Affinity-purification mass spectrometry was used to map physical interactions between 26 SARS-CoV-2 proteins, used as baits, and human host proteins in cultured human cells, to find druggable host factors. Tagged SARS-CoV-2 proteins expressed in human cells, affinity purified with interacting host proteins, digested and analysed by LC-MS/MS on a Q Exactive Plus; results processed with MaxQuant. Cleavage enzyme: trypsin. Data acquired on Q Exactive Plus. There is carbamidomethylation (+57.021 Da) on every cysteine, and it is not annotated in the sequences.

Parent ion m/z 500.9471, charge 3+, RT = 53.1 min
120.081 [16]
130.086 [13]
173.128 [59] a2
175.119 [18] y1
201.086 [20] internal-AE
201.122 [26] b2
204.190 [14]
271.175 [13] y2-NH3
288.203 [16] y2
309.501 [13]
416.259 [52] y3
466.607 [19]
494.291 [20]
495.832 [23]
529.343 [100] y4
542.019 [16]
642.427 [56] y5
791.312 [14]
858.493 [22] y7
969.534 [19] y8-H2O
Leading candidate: TVAELESEILQLR
Chance of being right: 99%
Molecular formula: C65H113N17O23 | Monoisotopic mass: 1499.8195 Da | Error: -0.0 ppm | Explained intensity: 73% | Bond coverage: 7 of 12 | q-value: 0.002 | Order taken from the database: T1-V2, A3-E6, S7-E8